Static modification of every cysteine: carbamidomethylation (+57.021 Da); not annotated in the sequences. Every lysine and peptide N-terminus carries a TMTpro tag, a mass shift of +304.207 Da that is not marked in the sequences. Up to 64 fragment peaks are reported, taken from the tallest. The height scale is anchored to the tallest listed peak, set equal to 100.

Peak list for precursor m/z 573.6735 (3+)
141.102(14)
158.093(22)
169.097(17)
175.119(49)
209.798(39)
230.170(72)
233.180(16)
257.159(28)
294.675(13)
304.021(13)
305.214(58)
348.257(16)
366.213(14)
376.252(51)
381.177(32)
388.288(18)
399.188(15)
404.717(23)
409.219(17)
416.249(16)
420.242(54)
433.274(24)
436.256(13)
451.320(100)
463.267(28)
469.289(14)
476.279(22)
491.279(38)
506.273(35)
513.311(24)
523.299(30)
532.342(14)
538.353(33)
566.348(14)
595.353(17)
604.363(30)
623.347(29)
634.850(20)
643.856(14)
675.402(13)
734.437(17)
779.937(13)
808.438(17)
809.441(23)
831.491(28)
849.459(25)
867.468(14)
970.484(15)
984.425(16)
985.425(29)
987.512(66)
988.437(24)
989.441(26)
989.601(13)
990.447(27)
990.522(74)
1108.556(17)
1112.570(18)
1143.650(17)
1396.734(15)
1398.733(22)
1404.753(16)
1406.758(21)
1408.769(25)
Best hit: DAIAGRPPADK
ID confidence: 99%
Mods: only the fixed ones
Chemical formula: C63[13C]14H129N17[15N]4O22
Calculated monoisotopic mass: 1717.9972 Da
Precursor neutral mass: 1717.999 Da
Stretches of unproven order: G5-R6, P8-A9
Ion assignments:
y1 +K	451.32
y2 +D	566.35
y4 +PA	734.44
y5 +P	831.49
y5++	416.25
b1 +D	420.24
b2 +A	491.28
b3 +I	604.36
b4 +A	675.40
b10++	634.85
b6-NH3++	436.26
PPAD internal	381.18
whole tag	305.21

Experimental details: Sample origin: Rattus norvegicus. Sample conditions: strain: Wistar (RjHan:WI), male; material: liver; fraction: 1. The peptides result from digestion with trypsin. Instrument: Q Exactive HF; fragmentation: HCD.